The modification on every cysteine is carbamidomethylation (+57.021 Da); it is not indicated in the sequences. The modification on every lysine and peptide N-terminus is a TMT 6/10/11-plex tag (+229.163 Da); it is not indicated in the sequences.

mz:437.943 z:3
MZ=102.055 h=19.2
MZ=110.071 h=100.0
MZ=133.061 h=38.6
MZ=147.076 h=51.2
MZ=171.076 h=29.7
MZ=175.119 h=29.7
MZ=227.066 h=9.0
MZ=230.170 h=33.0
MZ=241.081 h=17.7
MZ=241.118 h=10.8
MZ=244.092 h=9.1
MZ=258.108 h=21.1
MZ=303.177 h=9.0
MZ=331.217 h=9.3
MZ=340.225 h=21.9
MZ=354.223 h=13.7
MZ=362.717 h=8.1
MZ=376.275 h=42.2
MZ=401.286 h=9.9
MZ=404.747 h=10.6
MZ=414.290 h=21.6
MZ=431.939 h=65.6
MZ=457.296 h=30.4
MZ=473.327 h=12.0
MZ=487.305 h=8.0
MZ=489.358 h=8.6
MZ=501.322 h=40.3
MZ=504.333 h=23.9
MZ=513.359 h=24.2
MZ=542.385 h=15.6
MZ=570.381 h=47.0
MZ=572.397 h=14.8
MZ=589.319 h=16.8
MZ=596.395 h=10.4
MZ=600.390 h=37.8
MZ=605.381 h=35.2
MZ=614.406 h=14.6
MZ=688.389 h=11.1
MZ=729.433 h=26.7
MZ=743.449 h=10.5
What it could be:
* LNLHTQK (0.99)
Mods: only the fixed ones
Chemical formula: C53[13C]8H104N14[15N]2O15
Matched intensity: 45%
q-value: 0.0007
Precursor neutral mass: 1310.807 Da
Residues the ladder does not order: L1-N2
Fragment assignments:
m/z 110.071: imm. H
m/z 230.170: tag ion
m/z 354.223: b4^2+
m/z 362.717: y4-H2O^2+
m/z 376.275: y1
m/z 404.747: b5^2+
m/z 431.939: p-H2O^3+
m/z 457.296: b2
m/z 487.305: y2-NH3
m/z 504.333: y2
m/z 542.385: a3
m/z 570.381: b3
m/z 605.381: y3

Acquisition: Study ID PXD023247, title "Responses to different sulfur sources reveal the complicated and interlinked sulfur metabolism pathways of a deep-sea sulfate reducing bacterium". The biological source of the sample is Oceanidesulfovibrio marinus. Recorded for this sample: run type: fraction series; strain: CS1; material: cells. Cleavage enzyme: trypsin. Spectra were acquired by HCD fragmentation; the instrument was Q Exactive Plus.